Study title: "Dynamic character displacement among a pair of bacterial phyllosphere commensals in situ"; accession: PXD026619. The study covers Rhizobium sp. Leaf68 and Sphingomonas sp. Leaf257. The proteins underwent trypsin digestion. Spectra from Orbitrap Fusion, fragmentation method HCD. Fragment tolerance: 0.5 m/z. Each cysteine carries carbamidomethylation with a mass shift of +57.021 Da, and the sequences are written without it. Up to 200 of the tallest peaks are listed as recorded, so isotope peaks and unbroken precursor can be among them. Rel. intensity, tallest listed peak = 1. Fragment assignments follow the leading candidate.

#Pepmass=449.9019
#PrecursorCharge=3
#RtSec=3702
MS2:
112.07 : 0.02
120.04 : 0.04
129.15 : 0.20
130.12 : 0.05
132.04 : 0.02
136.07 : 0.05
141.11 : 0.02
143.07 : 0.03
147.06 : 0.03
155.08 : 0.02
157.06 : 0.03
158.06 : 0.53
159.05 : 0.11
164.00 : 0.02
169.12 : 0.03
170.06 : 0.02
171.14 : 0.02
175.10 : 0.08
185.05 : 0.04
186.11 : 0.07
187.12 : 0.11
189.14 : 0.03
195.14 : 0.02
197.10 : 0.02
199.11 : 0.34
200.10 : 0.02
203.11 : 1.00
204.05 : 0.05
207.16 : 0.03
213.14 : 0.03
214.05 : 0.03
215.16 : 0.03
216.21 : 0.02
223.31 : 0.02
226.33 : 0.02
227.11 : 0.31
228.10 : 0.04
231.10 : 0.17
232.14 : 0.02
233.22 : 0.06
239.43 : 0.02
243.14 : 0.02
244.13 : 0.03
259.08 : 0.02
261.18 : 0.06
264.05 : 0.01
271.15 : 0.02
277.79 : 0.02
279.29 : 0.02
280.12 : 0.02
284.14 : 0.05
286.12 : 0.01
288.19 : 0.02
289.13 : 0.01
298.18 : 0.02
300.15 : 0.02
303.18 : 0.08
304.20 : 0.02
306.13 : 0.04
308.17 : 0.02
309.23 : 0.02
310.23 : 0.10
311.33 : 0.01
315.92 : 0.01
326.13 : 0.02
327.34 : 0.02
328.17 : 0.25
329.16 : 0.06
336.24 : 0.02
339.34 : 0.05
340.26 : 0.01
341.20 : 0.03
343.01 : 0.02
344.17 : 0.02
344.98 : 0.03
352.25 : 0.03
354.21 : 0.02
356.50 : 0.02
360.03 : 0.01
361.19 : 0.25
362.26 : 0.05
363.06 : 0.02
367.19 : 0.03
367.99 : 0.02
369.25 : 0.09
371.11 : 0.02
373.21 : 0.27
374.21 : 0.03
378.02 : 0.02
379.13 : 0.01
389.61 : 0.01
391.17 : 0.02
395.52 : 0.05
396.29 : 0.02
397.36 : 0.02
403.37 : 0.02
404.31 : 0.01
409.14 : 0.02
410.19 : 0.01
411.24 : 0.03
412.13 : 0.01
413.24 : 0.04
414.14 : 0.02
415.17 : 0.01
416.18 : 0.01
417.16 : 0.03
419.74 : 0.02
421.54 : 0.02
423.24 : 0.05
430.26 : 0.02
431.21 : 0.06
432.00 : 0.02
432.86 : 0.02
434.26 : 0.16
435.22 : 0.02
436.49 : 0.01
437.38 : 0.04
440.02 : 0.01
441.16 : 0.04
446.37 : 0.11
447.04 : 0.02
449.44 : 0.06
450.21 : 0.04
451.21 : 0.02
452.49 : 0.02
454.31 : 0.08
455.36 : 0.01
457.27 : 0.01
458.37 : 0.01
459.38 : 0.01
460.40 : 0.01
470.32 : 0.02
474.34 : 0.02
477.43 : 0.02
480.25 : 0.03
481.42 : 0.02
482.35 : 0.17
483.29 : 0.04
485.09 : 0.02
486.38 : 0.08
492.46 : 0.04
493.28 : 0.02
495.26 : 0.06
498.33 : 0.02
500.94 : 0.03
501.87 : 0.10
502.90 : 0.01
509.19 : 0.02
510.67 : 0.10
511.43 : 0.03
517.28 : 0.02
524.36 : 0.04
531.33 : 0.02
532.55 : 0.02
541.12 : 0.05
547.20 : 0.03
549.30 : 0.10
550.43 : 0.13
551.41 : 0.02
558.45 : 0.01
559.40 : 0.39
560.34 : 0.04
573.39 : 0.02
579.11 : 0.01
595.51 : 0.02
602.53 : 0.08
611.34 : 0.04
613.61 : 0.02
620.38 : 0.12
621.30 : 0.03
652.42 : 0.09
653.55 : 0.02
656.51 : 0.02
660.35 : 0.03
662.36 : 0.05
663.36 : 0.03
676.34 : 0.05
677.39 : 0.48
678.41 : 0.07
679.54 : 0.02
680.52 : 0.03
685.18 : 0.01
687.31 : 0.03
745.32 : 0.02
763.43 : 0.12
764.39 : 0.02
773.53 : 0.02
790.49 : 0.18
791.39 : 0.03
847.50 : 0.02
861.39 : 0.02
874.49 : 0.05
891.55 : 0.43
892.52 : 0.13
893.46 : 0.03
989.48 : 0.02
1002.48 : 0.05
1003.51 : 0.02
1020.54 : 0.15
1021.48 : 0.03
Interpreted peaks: 203.11 is a2, 677.39 is y5, 891.55 is y7, 559.40 is y9(2+), 373.21 is y9(3+), 328.17 is b3, 129.15 is y1-H2O, 790.49 is y6, 231.10 is b2, 434.26 is y3, 1020.54 is y8, 892.52 is y7 isotope, 550.43 is y9-H2O(2+), 620.38 is y4, 446.37 is y7(2+), 501.87 is y8-H2O(2+), 310.23 is b3-H2O, 510.67 is y8(2+), 303.18 is y2, 678.41 is y5 isotope, 791.39 is y6 isotope, 213.14 is b2-H2O, 1021.48 is y8 isotope, 147.06 is y1, 621.30 is y4 isotope, 435.22 is y3 isotope
Sequence: MVPETLGWMRK
P(correct): 99%
Other contenders: -
PTMs: none; Elemental formula: C60H98N16O15S2; Calculated mass: 1346.6839 Da; Matched intensity: 42%; Bond coverage: 9 of 10; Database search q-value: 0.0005; Protein: Tetratricopeptide repeat family protein (N4G62_09390, A0ABU5LQM0); Stretches of unproven order: M1-V2